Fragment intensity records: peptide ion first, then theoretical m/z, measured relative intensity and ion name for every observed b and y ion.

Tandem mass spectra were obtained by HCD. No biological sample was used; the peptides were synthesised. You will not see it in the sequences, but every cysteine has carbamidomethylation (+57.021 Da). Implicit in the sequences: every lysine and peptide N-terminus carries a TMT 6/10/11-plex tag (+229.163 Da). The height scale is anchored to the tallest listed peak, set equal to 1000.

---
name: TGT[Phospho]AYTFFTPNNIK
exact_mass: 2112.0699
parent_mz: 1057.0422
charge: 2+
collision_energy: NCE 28
mass: [331.218, 376.276, 388.239, 489.360, 569.253, 603.403, 640.290, 803.354, 814.498, 915.546, 1062.615, 1198.538, 1209.683, 1310.731, 1473.794, 1544.831]
relInt: [100, 760, 100, 120, 160, 150, 110, 270, 1000, 360, 350, 150, 260, 270, 240, 460]
annotation: ["b1", "y1", "b2", "y2", "b3", "y3", "b4", "b5", "y5", "y6", "y7", "b8", "y8", "y9", "y10", "y11"]

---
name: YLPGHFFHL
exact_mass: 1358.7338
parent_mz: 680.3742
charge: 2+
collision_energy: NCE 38
mass: [269.161, 393.234, 399.229, 416.229, 472.763, 506.318, 546.297, 563.298, 603.370, 614.827, 660.392, 700.357, 757.378, 797.451, 854.431, 944.519, 967.515, 1091.588]
relInt: [850, 430, 1000, 140, 390, 750, 80, 40, 30, 30, 660, 20, 10, 470, 70, 260, 20, 140]
annotation: ["y2", "b1", "b5²⁺", "y3", "b6²⁺", "b2", "b7²⁺", "y4", "b3", "b8²⁺", "b4", "y5", "y6", "b5", "y7", "b6", "y8", "b7"]

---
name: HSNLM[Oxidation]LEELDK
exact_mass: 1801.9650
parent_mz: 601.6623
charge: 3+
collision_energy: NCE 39
mass: [227.634, 246.155, 284.656, 302.697, 341.198, 367.229, 376.276, 414.715, 454.261, 471.257, 491.303, 535.779, 568.304, 604.387, 681.388, 733.429, 828.424, 862.472, 941.508, 975.556]
relInt: [30, 10, 800, 10, 1000, 150, 930, 800, 90, 60, 660, 30, 480, 370, 290, 300, 110, 120, 20, 70]
annotation: ["b2²⁺", "y2²⁺", "b3²⁺", "y3²⁺", "b4²⁺", "b1", "y1", "b5²⁺", "b2", "b6²⁺", "y2", "b7²⁺", "b3", "y3", "b4", "y4", "b5", "y5", "b6", "y6"]

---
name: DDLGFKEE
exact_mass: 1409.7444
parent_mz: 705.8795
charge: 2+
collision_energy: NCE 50
mass: [148.060, 345.197, 460.224, 573.308, 630.330, 634.361, 777.398, 781.429, 838.451, 951.535, 1066.562]
relInt: [20, 1000, 640, 80, 130, 50, 30, 20, 20, 10, 10]
annotation: ["y1", "b1", "b2", "b3", "b4", "y3", "b5", "y4", "y5", "y6", "y7"]

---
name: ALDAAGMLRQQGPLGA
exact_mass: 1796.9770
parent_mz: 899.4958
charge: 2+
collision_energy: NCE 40
mass: [147.076, 260.160, 301.207, 357.213, 414.291, 529.318, 564.823, 600.355, 671.393, 721.393, 728.414, 859.455, 939.537, 972.539, 1127.599, 1198.636, 1269.673, 1384.700, 1497.784]
relInt: [50, 60, 720, 160, 290, 1000, 90, 240, 170, 110, 510, 280, 100, 170, 130, 240, 590, 130, 150]
annotation: ["y2", "y3", "b1", "y4", "b2", "b3", "b9²⁺", "b4", "b5", "b12²⁺", "b6", "b7", "y9", "b8", "y11", "y12", "y13", "y14", "y15"]

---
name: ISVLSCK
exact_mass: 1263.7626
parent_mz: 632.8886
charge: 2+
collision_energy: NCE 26
mass: [343.254, 376.276, 430.286, 529.355, 536.306, 623.338, 642.439, 729.471, 736.422, 835.491, 889.501, 922.523]
relInt: [690, 150, 240, 340, 170, 470, 330, 110, 390, 180, 60, 1000]
annotation: ["b1", "y1", "b2", "b3", "y2", "y3", "b4", "b5", "y4", "y5", "b6", "y6"]

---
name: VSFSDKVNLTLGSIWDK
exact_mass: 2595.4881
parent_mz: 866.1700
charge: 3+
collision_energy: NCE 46
mass: [329.239, 376.276, 416.271, 491.303, 561.832, 563.339, 611.366, 650.371, 668.387, 677.382, 724.929, 765.398, 775.453, 790.466, 877.498, 934.520, 1148.651]
relInt: [490, 1000, 400, 280, 120, 260, 80, 160, 320, 240, 60, 770, 40, 50, 40, 80, 40]
annotation: ["b1", "y1", "b2", "y2", "b6²⁺", "b3", "b7²⁺", "b4", "b8²⁺", "y3", "b9²⁺", "b5", "b10²⁺", "y4", "y5", "y6", "y8"]

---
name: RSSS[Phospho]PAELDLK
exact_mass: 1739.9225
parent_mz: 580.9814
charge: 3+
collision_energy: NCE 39
mass: [193.639, 237.155, 280.671, 376.276, 386.271, 448.215, 489.360, 507.805, 512.737, 560.335, 604.387, 626.792, 717.471, 846.513, 917.551, 1014.603]
relInt: [70, 70, 140, 1000, 60, 60, 890, 30, 60, 110, 620, 30, 260, 130, 70, 160]
annotation: ["b1²⁺", "b2²⁺", "b3²⁺", "y1", "b1", "b6²⁺", "y2", "y7²⁺", "b7²⁺", "b3", "y3", "b9²⁺", "y4", "y5", "y6", "y7"]

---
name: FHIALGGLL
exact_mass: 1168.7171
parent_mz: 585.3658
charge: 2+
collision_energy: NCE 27
mass: [132.102, 245.186, 349.713, 359.229, 406.255, 434.766, 463.276, 472.313, 514.298, 519.819, 543.350, 627.382, 698.419, 811.503, 868.524, 925.546, 1038.630]
relInt: [10, 40, 190, 20, 130, 120, 1000, 40, 70, 300, 20, 60, 100, 60, 20, 70, 10]
annotation: ["y1", "y2", "b4²⁺", "y4", "b5²⁺", "b6²⁺", "b7²⁺", "y5", "b2", "b8²⁺", "y6", "b3", "b4", "b5", "b6", "b7", "b8"]